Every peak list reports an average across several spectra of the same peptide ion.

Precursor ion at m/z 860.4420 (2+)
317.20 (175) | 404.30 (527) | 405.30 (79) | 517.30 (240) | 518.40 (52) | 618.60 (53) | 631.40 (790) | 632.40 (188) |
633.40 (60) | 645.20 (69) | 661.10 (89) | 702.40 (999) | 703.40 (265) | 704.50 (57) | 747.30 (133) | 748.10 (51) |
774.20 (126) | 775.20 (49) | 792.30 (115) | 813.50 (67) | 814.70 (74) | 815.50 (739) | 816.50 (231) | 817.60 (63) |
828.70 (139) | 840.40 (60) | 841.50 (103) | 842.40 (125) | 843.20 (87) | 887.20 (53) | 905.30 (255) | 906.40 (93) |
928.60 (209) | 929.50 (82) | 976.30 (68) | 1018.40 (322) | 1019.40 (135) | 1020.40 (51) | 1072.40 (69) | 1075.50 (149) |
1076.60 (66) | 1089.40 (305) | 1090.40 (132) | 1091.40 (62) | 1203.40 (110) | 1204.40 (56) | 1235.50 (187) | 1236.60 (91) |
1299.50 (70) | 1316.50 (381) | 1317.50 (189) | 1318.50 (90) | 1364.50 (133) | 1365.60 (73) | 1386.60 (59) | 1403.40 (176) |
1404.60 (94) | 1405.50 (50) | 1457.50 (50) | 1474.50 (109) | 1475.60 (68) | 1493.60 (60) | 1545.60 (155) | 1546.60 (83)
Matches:
1. LIEEC[Carbamidomethyl]M[Oxidation]ILANISAAR [very high, 99%]
Calculated mass: 1718.8695 Da
Share of listed intensity explained: 86%
From protein: Ribonuclease R (rnr, P21499)
Species: Escherichia coli
Residues whose order the peaks leave open: none
Peak labels:
317.20  y3
404.30  y4
405.30  y4 isotope
517.30  y5
518.40  y5 isotope
631.40  y6
632.40  y6 isotope
645.20  b5
702.40  y7
703.40  y7 isotope
747.30  y13++
774.20  b6-H2O
775.20  b6-H2O isotope
792.30  b6
815.50  y8
816.50  y8 isotope
887.20  b7-H2O
905.30  b7
906.40  b7 isotope
928.60  y9
929.50  y9 isotope
1018.40  b8
1019.40  b8 isotope
1072.40  b9-NH3
1075.50  y10
1076.60  y10 isotope
1089.40  b9
1090.40  b9 isotope
1203.40  b10
1204.40  b10 isotope
1235.50  y11
1236.60  y11 isotope
1299.50  b11-NH3
1316.50  b11
1317.50  b11 isotope
1364.50  y12
1365.60  y12 isotope
1386.60  b12-NH3
1403.40  b12
1404.60  b12 isotope
1457.50  b13-NH3
1474.50  b13
1493.60  y13
1545.60  b14
1546.60  b14 isotope

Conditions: The sample was sourced from Escherichia coli. MS/MS fragmentation: CID. Fragment tolerance: 0.5 m/z.